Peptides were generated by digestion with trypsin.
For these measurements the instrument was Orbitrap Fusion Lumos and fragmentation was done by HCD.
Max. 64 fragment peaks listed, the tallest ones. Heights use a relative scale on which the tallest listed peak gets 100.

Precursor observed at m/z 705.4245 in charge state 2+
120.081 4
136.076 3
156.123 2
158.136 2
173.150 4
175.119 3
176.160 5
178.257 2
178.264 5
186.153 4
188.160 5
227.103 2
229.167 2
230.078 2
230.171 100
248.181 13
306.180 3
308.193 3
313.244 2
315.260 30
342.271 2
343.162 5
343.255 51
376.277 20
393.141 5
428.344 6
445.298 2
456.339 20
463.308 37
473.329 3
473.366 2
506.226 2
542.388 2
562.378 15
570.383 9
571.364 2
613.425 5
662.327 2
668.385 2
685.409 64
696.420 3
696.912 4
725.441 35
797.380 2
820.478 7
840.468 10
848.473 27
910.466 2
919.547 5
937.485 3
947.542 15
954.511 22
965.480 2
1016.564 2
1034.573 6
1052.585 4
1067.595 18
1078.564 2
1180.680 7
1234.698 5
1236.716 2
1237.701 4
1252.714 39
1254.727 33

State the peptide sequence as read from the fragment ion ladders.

At charge 2+, a precursor m/z of 705.4245 gives a neutral mass of 1408.834 Da.

Here is the y series, read from the C-terminus and starting from water plus a proton (19.018):
y1 376.277: +357.259 = K(+229.16)
y2 463.308: +87.031 = S
y3 562.378: +99.070 = V
y4 725.441: +163.063 = Y
y5 840.468: +115.027 = D
y6 954.511: +114.043 = N
y7 1067.595: +113.084 = L/I
From the last y ion up to MH+: 342.25 = L/I with the terminal +229.16

b series, N-terminal end first, starting from the mass of a proton (1.007):
b1 343.255: +342.248 = L/I with the terminal +229.16
b2 456.339: +113.084 = L/I
b3 570.383: +114.044 = N
b4 685.409: +115.026 = D
b5 848.473: +163.064 = Y
b6 947.542: +99.069 = V
b7 1034.573: +87.031 = S
From the last b ion to the whole peptide (MH+, less water): 357.26 = K(+229.16)

Spectrum assigned to (+229.16)-LINDYVSK(+229.16) (calc. 1408.833 Da). These steps cannot tell L from I.

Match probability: 0.99
Peak identities: 136.076 imm(Y) | 230.078 int(ND) | 230.171 whole tag | 315.260 a1 | 343.162 int(IND) | 343.255 b1 | 376.277 y1 | 393.141 int(NDY) | 428.344 a2 | 445.298 y2-H2O | 456.339 b2 | 463.308 y2 | 506.226 int(INDY) | 542.388 a3 | 562.378 y3 | 570.383 b3 | 668.385 b4-NH3 | 685.409 b4 | 696.420 prec-H2O^2 | 696.912 prec-NH3^2 | 725.441 y4 | 820.478 a5 | 840.468 y5 | 848.473 b5 | 919.547 a6 | 937.485 y6-NH3 | 947.542 b6 | 954.511 y6 | 1016.564 b7-H2O | 1034.573 b7 | 1067.595 y7